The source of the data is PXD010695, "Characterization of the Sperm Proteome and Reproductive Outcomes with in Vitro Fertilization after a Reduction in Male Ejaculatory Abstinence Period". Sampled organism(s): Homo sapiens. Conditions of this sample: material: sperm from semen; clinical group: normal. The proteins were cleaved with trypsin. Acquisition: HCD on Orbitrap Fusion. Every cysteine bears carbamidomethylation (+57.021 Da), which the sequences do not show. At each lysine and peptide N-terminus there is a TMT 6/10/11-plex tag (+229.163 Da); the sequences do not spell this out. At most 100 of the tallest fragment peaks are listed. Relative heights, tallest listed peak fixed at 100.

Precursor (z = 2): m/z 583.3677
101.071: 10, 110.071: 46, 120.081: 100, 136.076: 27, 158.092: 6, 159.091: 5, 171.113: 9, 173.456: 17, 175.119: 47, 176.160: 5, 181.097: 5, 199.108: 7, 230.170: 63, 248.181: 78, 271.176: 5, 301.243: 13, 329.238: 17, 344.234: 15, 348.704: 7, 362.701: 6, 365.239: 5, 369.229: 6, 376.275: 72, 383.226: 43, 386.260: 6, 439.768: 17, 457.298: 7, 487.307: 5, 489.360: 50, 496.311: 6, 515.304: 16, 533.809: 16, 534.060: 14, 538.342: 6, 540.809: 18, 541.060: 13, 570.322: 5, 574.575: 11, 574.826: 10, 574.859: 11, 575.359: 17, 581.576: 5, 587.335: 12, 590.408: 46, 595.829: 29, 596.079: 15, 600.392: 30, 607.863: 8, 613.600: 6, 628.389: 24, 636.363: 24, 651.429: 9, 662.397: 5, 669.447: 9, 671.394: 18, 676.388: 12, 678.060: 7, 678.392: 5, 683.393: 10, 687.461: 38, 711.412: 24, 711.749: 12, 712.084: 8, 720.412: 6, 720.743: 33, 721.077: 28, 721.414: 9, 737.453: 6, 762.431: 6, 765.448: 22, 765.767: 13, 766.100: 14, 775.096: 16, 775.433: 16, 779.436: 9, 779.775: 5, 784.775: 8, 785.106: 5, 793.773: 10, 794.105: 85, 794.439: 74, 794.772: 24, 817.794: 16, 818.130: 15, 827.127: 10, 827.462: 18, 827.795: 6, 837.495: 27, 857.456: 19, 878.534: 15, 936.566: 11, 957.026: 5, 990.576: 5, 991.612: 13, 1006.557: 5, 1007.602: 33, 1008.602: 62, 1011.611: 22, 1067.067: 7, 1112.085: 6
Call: VGEIHLLR
Match confidence: 99%
Modifications: only the fixed ones; Formula: C50[13C]4H93N14[15N]O13; Precursor mass error: +2.3 ppm; Share of listed intensity explained: 24%; Backbone bonds with an ion: 7 of 7; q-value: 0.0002; Source protein: Signal transducer and activator of transcription 6 (STAT6, P42226); Taxon: Homo sapiens; Order taken from the database: none
Assigned peaks: 175.119 is y1 | 538.342 is y4 | 651.429 is y5 | 837.495 is y7 | 329.238 is b1 | 386.260 is b2 | 515.304 is b3 | 628.389 is b4 | 765.448 is b5 | 383.226 is b5++ | 878.534 is b6 | 439.768 is b6++ | 991.612 is b7 | 496.311 is b7++ | 158.092 is y1-NH3 | 271.176 is y2-NH3 | 301.243 is a1 | 487.307 is a3 | 600.392 is a4 | 737.453 is a5 | 574.859 is precursor-NH3++ | 110.071 is immonium H | 230.170 is cleaved tag